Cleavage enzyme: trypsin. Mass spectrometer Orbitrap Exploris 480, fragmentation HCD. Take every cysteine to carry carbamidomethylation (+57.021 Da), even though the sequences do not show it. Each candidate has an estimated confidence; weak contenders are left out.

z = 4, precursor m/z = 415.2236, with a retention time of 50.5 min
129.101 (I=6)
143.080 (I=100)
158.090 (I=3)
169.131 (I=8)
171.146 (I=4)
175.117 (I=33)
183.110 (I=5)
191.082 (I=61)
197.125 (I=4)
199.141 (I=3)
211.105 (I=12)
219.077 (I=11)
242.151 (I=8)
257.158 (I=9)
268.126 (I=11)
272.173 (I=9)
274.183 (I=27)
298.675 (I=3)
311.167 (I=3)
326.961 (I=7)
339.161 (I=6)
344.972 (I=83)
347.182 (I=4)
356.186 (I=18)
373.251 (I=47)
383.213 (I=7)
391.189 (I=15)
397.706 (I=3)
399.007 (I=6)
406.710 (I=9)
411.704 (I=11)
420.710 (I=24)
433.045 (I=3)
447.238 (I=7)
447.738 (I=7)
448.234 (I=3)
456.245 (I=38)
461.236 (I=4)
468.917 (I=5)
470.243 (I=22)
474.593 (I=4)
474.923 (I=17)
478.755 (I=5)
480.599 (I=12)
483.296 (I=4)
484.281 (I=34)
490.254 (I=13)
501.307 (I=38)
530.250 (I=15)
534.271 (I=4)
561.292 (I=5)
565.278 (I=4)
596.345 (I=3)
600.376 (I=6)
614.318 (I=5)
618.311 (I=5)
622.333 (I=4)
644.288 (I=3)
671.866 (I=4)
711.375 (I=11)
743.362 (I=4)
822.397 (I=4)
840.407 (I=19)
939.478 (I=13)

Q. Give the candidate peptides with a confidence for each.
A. {"SMPVRKDDEVQVVR": 0.99}

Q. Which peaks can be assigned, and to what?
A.
175.117  y1+
274.183  y2+
373.251  y3+
501.307  y4+
600.376  y5+
622.333  y10++
671.866  y11++
480.599  y12+++
219.077  b2+
158.090  y1-NH3+
257.158  y2-NH3+
483.296  y4-H2O+
484.281  y4-NH3+
191.082  a2+
596.345  internal PVRKD